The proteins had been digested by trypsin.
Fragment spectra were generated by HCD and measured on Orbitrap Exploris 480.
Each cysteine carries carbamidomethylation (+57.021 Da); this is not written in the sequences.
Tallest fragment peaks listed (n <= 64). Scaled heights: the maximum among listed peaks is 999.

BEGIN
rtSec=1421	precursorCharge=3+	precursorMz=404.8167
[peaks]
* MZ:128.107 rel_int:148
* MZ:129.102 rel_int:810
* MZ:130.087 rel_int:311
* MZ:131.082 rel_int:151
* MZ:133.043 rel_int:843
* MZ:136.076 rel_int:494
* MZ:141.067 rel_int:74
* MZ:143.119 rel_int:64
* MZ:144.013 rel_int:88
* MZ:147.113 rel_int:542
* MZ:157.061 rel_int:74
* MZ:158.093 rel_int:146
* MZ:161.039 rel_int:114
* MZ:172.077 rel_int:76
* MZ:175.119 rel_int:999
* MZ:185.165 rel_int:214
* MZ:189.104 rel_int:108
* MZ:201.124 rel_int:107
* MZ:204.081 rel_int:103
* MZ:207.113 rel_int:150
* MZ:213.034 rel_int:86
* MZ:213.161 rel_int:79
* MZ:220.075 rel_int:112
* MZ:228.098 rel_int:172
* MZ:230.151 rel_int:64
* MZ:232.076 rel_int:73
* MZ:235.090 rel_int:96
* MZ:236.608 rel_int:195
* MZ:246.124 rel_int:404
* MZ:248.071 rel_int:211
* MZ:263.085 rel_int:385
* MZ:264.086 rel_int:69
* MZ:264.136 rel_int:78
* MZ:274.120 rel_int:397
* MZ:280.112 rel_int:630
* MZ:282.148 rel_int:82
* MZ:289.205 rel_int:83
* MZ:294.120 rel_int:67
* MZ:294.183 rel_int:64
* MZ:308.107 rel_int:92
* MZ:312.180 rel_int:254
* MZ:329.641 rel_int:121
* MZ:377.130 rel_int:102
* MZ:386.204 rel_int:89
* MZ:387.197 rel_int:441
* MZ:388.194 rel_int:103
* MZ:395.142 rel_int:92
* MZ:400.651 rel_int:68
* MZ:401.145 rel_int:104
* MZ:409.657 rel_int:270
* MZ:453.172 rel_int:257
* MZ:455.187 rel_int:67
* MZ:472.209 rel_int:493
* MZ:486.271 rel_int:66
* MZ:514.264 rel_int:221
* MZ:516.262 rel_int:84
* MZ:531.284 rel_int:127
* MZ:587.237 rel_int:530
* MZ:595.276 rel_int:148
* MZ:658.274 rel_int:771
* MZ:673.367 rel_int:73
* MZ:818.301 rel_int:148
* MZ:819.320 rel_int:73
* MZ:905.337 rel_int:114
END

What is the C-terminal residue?
Arginine, written R.

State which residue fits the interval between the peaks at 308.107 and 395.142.
The separation is 87.035, consistent with serine (S) at residue mass 87.032.

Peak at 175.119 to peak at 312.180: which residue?
Gap: 137.061 | Match: histidine (H) | Residue mass: 137.059

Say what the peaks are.
133.043 → a1
158.093 → y1-17
175.119 → y1
204.081 → internal CA-28
220.075 → internal SC-28
228.098 → y3-17(2+)
232.076 → internal CA
236.608 → y3(2+)
248.071 → internal SC
280.112 → a2
294.120 → y4(2+)
308.107 → b2
312.180 → y2
329.641 → y5(2+)
377.130 → b3-18
395.142 → b3
400.651 → y6-18(2+)
401.145 → y6-17(2+)
409.657 → y6(2+)
453.172 → y7(2+)
455.187 → y3-17
472.209 → y3
587.237 → y4
658.274 → y5
818.301 → y6
905.337 → y7

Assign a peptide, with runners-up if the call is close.
1) CFSCADCHR (0.99)

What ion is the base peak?
m/z 175.119 is identified as y1, representing the last residue (R), charge 1+.

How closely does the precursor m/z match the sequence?
With a calculated m/z of 404.8163, the error comes to +1.0 ppm.

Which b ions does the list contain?
b2 and b3.